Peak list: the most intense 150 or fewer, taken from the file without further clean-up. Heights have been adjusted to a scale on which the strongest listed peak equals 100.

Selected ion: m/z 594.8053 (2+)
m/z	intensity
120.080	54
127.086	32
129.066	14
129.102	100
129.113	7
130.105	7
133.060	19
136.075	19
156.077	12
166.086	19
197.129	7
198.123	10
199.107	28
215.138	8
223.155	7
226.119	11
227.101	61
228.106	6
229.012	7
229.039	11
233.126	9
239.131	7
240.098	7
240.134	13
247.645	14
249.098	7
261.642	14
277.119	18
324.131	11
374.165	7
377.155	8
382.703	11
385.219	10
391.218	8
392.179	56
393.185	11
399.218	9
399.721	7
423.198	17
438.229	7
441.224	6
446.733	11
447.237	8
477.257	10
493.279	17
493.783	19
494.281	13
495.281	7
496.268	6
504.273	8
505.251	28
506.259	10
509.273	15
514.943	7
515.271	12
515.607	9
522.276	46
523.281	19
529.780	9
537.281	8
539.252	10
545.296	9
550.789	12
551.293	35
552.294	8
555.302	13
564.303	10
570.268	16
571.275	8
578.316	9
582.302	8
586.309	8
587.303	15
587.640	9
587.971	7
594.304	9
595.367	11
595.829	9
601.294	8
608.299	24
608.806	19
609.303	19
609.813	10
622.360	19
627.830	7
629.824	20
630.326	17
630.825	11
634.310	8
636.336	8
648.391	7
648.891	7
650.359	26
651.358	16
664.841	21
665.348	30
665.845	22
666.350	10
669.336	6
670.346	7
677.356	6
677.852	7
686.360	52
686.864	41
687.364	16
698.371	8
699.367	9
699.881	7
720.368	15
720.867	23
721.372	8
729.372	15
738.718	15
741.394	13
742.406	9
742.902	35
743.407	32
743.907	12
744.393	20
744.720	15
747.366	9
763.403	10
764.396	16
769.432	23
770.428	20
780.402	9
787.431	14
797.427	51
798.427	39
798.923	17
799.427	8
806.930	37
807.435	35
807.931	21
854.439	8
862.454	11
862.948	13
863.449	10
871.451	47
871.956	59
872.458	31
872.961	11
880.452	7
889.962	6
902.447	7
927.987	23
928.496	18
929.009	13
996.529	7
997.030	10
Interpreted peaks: y1 = 166.086, y3 = 392.179, y4 = 539.252, b5 = 551.293, b6 = 650.359, b7 = 797.427, b7^2 = 399.218, y2-H2O = 277.119, y3-H2O = 374.165, b7-NH3 = 780.402, a7 = 769.432, imm. F = 120.080, y3 M+1 = 393.185, b7^2 M+1 = 399.721, b5 M+1 = 552.294, b6 M+1 = 651.358, a7 M+1 = 770.428, b7 M+1 = 798.427, b7 M+2 = 799.427
Top candidate: KVEGHVFPEF (high)
Mods: none
Monoisotopic mass: 1187.5975 Da
Error: -1.2 ppm
Explained intensity: 17%
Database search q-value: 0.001
Source protein: Hepatocyte growth factor-regulated tyrosine kinase substrate (HGS, O14964)
Position in protein: 136-145
Species: Homo sapiens
Observed mass: 1187.596 Da

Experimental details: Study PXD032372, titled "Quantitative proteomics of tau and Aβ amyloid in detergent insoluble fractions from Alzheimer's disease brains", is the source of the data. The sample was taken from Homo sapiens. Recorded for this sample: material: frontal cortex; clinical group: Alzheimer's disease. The sample was digested using Lys-N. These are HCD spectra acquired on Orbitrap Eclipse.